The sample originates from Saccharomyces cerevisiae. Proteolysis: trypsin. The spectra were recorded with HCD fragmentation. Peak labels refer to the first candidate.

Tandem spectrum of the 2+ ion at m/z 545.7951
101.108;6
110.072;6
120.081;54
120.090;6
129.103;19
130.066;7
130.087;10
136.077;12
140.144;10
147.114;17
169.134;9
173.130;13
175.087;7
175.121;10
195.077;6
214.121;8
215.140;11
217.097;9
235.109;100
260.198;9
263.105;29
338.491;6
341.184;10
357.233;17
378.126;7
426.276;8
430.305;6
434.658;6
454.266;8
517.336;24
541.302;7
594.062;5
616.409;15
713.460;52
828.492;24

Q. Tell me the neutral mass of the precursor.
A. Multiplying (m/z − 1.00728) by 2 gives a neutral mass of 1089.576 Da.

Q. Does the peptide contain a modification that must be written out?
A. No reportable modification.

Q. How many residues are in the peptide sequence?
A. Residues: 10.

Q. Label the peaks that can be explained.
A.
y1 +K: 147.114
y2 +L: 260.198
y4 +GI: 430.305
y5 +S: 517.336
y6 +V: 616.409
y7 +P: 713.460
y7^2: 357.233
y8 +D: 828.492
b2 +DF: 263.105
b3 +D: 378.126
y1-18: 129.103
y1-17: 130.087
a2: 235.109
int(PVSG): 341.184
int(PVSGI): 454.266
Imm-K: 101.108
Imm-F: 120.081

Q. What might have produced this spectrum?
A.
- DFDPVSGILK [99%]

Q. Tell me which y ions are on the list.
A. y1, y2, y4, y5, y6, y7 and y8.

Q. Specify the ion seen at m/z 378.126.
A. m/z 378.126 is labelled b3, which refers to the first 3 residues (DFD), charge 1+.